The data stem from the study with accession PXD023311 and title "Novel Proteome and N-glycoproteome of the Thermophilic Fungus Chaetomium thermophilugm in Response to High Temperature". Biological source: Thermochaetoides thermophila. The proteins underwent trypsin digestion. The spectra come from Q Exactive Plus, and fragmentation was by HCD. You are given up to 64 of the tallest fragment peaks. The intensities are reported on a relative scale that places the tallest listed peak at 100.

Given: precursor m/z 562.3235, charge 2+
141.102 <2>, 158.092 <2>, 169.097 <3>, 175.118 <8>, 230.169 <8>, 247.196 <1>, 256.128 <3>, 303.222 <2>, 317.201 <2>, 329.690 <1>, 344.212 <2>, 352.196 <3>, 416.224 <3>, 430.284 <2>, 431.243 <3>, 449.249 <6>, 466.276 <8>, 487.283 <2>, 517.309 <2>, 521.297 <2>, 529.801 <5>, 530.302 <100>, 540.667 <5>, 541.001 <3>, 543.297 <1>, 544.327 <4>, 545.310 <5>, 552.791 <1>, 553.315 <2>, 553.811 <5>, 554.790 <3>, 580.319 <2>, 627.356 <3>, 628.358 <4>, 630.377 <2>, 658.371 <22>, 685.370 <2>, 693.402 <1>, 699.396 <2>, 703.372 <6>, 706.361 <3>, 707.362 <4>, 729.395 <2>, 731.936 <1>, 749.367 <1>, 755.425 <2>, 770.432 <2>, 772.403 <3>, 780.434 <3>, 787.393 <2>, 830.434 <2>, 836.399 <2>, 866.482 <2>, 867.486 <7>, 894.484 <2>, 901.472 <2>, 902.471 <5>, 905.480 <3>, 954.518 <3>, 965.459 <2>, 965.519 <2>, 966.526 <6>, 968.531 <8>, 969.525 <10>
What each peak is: 658.371 b4, 230.169 whole tag, 466.276 y4, 175.118 y1, 449.249 y4-NH3, 553.811 precursor-NH3++, 544.327 b3, 780.434 y7, 352.196 y3-NH3, 431.243 b2, 630.377 a4, 755.425 b5, 344.212 b1, 580.319 y5, 553.315 precursor-H2O++, 158.092 y1-NH3, 693.402 y6
Peptide: [+229.1629]-NSLNPPPR
ID confidence: firm, 99%
Elemental formula: C46[13C]4H83N14[15N]O14 | Calculated monoisotopic mass: 1122.6348 Da | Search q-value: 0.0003 | Source protein: Uncharacterized protein (CTHT_0054380, G0SBQ2) | Precursor neutral mass: 1122.632 Da